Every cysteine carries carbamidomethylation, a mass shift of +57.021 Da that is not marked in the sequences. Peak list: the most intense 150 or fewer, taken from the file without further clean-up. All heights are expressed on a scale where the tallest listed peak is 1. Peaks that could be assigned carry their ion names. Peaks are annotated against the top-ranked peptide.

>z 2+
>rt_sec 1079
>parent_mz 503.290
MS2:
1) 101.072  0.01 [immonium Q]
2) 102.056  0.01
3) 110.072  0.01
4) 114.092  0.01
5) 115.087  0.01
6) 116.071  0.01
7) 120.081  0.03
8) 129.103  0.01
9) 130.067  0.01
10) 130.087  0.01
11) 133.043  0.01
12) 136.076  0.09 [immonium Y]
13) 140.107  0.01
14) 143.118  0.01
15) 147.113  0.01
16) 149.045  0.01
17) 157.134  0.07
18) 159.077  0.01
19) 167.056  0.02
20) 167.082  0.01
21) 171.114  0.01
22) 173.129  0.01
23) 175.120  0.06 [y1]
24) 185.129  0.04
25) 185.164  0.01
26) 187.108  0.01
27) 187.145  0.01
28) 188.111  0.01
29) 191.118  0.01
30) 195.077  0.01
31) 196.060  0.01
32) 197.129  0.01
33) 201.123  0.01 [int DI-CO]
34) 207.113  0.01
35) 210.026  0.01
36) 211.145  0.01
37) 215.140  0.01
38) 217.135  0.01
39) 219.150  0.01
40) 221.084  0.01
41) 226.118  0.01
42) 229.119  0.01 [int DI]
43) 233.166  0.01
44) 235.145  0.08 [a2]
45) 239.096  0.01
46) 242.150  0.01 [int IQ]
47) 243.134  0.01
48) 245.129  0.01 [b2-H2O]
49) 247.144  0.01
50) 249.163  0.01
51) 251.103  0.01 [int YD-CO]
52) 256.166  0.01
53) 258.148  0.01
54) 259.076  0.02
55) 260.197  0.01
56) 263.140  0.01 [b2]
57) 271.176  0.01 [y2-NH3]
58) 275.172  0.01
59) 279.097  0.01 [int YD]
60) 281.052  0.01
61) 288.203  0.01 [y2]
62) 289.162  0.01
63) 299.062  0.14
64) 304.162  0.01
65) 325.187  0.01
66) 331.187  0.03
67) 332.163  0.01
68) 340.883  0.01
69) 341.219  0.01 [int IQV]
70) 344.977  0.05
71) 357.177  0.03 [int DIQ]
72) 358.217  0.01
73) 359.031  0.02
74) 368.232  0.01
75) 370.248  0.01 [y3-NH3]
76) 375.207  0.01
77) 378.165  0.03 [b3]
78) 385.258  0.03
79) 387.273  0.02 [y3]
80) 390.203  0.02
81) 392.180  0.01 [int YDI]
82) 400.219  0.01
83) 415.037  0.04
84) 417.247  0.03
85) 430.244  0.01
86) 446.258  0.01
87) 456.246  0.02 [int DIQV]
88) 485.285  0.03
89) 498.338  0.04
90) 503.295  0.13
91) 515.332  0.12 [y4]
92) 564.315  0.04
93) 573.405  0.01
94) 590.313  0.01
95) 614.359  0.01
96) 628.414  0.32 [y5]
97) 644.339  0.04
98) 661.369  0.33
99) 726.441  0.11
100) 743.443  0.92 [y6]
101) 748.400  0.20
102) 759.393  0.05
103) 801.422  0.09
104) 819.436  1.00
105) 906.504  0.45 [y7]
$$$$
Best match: VYDIQVLR - 99%
Mods: none
Elemental formula: C46H76N12O13
Cleavages seen: 7 of 7
Observed mass: 1004.565 Da
Stretches of unproven order: none

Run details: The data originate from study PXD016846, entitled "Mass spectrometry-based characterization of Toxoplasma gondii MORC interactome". Organisms in this study: Toxoplasma gondii RH and Toxoplasma gondii PRU. Recorded for this sample: genotype: HA-Flag-tagged MORC, ku80 knockout; material: parasite cell extract, affinity purified eluate gel band; treatment: anti-FLAG pull-down of MORC. For digestion, trypsin was used.